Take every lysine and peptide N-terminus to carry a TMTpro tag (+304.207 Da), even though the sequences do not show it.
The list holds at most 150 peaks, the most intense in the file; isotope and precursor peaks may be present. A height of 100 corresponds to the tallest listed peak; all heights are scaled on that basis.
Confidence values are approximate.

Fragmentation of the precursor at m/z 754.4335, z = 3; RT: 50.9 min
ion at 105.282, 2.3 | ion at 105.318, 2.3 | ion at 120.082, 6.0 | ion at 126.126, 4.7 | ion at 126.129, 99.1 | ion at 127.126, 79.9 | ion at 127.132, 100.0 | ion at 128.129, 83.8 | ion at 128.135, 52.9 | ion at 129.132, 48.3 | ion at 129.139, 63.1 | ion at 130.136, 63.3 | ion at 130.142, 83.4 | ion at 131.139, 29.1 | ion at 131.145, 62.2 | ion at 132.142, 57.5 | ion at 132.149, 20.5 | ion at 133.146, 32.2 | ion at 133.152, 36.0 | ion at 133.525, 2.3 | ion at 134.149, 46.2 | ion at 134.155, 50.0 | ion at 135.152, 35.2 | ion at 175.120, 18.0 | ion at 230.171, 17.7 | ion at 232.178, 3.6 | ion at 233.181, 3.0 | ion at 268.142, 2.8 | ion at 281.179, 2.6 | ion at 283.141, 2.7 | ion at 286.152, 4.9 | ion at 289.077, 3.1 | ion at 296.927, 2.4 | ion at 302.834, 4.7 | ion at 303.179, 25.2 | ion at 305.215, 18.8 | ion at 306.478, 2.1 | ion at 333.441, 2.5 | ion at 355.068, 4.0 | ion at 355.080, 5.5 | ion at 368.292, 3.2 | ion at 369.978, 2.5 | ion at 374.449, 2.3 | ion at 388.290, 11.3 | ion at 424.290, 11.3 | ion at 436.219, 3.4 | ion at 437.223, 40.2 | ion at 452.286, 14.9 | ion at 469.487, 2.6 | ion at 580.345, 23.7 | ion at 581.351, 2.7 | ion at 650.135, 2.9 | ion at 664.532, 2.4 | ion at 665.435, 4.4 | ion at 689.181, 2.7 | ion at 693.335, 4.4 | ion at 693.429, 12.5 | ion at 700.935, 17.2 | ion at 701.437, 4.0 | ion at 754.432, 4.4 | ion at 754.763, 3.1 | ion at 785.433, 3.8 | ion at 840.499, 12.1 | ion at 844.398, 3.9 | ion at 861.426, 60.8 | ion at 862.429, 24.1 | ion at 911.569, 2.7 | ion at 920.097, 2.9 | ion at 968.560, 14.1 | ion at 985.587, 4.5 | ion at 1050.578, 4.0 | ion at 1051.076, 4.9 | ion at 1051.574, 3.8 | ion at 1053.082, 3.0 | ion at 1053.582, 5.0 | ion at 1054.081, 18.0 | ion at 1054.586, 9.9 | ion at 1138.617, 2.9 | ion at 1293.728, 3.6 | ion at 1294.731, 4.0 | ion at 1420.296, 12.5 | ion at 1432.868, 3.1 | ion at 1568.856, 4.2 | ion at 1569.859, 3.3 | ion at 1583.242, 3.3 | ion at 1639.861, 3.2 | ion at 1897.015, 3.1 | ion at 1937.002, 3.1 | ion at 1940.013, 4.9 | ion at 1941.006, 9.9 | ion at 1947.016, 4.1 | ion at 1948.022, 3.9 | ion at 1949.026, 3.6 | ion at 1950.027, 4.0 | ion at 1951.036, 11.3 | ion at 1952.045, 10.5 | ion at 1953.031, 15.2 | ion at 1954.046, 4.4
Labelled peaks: 175.120 y1 +R, 303.179 y2 +Q, 693.335 y5 +NFE, 861.426 y7 +PA, 1293.728 y8 +K, 1568.856 y10 +FQ, 452.286 b1 +F, 580.345 b2 +Q, 693.429 b3 +L, 840.499 b4 +F, 968.560 b5 +Q, 700.935 b6(2+) +K, 286.152 y2-NH3, 844.398 y7-NH3, 424.290 a1, 665.435 a3, 754.432 precursor(3+), 283.141 int PAN, 120.082 imm(F), 305.215 intact tag, 126.126 tag reporter, 126.129 tag reporter, 127.126 tag reporter, 127.132 tag reporter, 128.129 tag reporter, 128.135 tag reporter, 129.132 tag reporter, 129.139 tag reporter, 130.136 tag reporter, 130.142 tag reporter, 131.139 tag reporter, 131.145 tag reporter, 132.142 tag reporter, 132.149 tag reporter, 133.146 tag reporter, 133.152 tag reporter, 134.149 tag reporter, 134.155 tag reporter, 135.152 tag reporter, 581.351 b2 13C, 701.437 b6(2+) 13C, 754.763 precursor(3+) 13C, 862.429 y7 13C, 1294.731 y8 13C, 1569.859 y10 13C
Best candidate: FQLFQKPANFEQR
How sure: secure, 99%
Error: +7.6 ppm
Cleavages seen: 9 of 12
Protein's organism: Mus musculus
Order taken from the database: P7-A8, N9-E11

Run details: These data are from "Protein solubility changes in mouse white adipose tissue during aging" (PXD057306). Organism: Mus musculus. Sample conditions: run type: fraction series; material: white adipose tissue; fraction: basic pH reverse phase fraction 12. Protease used: trypsin. MS2 spectra: HCD, acquired on Q Exactive HF.